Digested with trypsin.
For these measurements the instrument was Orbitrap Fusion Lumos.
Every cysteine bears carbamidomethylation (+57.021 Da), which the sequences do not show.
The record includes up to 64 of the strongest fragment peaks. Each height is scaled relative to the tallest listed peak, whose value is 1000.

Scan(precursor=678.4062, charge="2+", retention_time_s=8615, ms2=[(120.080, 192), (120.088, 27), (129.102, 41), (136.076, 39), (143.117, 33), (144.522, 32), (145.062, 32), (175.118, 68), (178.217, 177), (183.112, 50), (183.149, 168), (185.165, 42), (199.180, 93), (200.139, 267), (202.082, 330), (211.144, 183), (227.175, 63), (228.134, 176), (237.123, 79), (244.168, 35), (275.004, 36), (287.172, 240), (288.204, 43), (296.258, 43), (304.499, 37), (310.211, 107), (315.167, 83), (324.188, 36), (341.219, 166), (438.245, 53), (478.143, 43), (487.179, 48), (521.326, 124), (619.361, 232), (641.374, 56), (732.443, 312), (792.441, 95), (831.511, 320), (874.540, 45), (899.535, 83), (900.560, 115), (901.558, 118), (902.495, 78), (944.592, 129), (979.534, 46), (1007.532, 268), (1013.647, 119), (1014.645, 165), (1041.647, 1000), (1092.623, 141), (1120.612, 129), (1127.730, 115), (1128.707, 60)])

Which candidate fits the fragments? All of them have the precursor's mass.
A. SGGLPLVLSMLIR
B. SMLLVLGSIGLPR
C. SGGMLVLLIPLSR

Choice A, SGGLPLVLSMLIR. How many b and y ions match? 11 for A, 1 for B and 3 for C.

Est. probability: 99%
Peak assignments:
1041.647  y9
202.082  b3
831.511  y7
732.443  y6
287.172  a4
619.361  y5
228.134  internal GGL
944.592  y8
521.326  y9++
310.211  internal PLV
315.167  b4
175.118  y1
288.204  y2
145.062  b2